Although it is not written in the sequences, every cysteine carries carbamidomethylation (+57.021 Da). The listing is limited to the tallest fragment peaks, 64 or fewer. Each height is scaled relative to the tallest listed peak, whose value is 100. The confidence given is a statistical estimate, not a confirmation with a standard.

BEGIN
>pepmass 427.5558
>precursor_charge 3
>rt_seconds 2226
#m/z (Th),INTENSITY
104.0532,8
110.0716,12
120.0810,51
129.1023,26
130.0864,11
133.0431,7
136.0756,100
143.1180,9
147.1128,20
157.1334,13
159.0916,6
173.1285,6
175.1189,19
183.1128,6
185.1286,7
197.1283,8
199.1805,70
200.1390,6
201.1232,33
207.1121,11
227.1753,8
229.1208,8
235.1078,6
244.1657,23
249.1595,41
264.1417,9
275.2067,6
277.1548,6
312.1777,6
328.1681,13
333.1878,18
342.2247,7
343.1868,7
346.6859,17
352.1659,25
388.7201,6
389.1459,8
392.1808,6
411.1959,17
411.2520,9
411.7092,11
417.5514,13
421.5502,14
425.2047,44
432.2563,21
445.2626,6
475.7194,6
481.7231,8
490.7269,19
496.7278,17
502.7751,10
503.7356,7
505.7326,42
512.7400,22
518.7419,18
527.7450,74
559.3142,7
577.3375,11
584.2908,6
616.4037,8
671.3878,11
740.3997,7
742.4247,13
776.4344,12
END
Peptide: LIPSASIEVTGR, carrying a calcium ion in place of two protons (+37.947 Da) at an undetermined site (0.90)
Source protein: Apolipophorin (PSYICH_LOCUS3168, A0A9P0CET2) | Protein positions: 851-862 | Taxon: Psylliodes chrysocephalus | Measured neutral mass: 1279.646 Da
Annotation: 175.1189 is y1; 333.1878 is y3; 432.2563 is y4; 527.7450 is y10++; 352.1659 is y10+++; 584.2908 is y11++; 227.1753 is b2; 518.7419 is y10-H2O++; 199.1805 is a2; 421.5502 is precursor-H2O+++

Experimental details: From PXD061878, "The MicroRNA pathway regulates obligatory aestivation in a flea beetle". Material from Psylliodes chrysocephalus was analysed. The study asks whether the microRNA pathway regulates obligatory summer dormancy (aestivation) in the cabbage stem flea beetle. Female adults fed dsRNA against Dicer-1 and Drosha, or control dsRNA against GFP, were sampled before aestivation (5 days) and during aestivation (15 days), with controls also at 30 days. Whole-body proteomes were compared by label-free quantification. Conditions of this sample: material: whole body, adult females (pool of 4). Enzymatic digestion was performed using trypsin. Spectra were acquired by HCD fragmentation; the instrument was Q Exactive.